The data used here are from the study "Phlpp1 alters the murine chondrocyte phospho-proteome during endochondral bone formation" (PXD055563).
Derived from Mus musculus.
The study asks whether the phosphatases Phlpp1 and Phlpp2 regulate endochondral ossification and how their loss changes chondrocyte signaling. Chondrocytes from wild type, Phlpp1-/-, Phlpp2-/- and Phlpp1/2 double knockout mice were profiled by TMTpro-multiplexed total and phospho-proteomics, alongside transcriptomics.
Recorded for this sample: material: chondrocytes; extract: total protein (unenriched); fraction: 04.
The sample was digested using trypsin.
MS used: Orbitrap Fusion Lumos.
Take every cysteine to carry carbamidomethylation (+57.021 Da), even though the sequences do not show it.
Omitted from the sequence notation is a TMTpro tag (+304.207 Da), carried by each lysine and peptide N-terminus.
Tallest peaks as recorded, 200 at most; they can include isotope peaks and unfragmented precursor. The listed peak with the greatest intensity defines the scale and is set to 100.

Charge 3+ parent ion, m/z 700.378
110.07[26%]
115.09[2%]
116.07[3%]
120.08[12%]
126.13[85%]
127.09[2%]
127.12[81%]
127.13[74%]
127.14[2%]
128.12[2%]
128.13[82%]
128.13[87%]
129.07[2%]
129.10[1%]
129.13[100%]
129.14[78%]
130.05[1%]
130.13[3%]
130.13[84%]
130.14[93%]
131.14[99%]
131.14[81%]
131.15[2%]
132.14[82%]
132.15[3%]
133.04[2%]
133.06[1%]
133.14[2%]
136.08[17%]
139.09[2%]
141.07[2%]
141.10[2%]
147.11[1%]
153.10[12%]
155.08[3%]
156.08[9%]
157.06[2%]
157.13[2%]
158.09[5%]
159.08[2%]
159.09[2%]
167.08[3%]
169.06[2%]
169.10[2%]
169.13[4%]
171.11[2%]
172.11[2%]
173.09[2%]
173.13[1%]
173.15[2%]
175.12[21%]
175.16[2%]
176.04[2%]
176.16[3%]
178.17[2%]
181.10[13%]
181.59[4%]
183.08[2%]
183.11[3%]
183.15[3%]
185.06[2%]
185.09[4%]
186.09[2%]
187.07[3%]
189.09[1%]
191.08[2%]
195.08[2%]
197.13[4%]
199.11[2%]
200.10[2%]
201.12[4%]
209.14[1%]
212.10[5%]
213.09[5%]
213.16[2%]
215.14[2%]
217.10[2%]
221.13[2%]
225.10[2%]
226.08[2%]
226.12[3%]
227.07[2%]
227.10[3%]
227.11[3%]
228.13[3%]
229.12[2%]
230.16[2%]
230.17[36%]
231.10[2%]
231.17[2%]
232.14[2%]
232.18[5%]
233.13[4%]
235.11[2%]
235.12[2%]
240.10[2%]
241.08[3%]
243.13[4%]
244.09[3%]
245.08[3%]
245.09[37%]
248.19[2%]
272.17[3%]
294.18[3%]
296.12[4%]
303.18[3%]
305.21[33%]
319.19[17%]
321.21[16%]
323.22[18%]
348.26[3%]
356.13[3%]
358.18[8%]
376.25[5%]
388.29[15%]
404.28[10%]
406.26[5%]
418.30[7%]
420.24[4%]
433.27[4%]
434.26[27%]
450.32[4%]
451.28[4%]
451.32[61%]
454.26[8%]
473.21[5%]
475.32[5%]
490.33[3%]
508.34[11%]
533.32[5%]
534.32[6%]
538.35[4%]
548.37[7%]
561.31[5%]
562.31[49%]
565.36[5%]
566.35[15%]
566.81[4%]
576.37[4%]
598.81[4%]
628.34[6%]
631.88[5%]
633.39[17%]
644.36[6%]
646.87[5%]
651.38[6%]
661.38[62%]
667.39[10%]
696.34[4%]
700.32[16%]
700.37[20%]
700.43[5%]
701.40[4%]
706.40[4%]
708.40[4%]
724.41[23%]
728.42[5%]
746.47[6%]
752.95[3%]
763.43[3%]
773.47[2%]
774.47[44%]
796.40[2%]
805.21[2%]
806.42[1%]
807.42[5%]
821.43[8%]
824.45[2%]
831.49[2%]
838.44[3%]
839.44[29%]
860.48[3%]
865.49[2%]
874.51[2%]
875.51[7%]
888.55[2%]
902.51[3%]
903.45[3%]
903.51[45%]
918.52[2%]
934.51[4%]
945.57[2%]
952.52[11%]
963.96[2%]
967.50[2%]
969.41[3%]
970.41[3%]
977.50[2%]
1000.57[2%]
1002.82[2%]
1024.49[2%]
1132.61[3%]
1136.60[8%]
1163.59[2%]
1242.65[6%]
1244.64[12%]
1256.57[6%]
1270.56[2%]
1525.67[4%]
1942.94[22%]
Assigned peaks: y1 +K = 451.32; y2 +D = 566.35; y3 +T = 667.39; y4 +G = 724.41; y5 +N[Deamidated] = 839.44; y6 +L = 952.52; y8^2+ +PM[Oxidation] = 598.81; b1 +E = 434.26; b2 +Q = 562.31; b3 +V = 661.38; b4 +L = 774.47; b5 +E = 903.51; b6 +P = 1000.57; y4-H2O = 706.40; y5-H2O = 821.43; y6-H2O = 934.51; y8-CH4SO = 1132.61; y8-CH4SO^2+ = 566.81; b3-NH3 = 644.36; a1 = 406.26; a2 = 534.32; a3 = 633.39; a4 = 746.47; a5 = 875.51; internal GT-H2O = 141.07; internal GT = 159.08; internal EP-CO = 199.11; internal LN[Deamidated]-CO = 201.12; internal VL = 213.16; internal LE-CO = 215.14; internal PM[Oxidation]-CO = 217.10; internal EP = 227.10; internal QV = 228.13; internal LN[Deamidated] = 229.12; internal LE = 243.13; internal PM[Oxidation] = 245.09; internal PM[Oxidation]L = 358.18; internal PM[Oxidation]LN[Deamidated] = 473.21; tag ion = 305.21; tag reporter = 126.13; tag reporter = 127.12; tag reporter = 127.13; tag reporter = 127.14; tag reporter = 128.12; tag reporter = 128.13; tag reporter = 128.13; tag reporter = 129.13; tag reporter = 129.14; tag reporter = 130.13; tag reporter = 130.13; tag reporter = 130.14; tag reporter = 131.14; tag reporter = 131.14; tag reporter = 131.15; tag reporter = 132.14; tag reporter = 132.15; tag reporter = 133.14
Peptide call: EQVLEPM[Oxidation]LN[Deamidated]GTDK
Confidence: 0.70
Close rivals: EQVLEP[Oxidation]MLN[Deamidated]GTDK (0.25)
Protein's organism: Mus musculus; Measured neutral mass: 2098.112 Da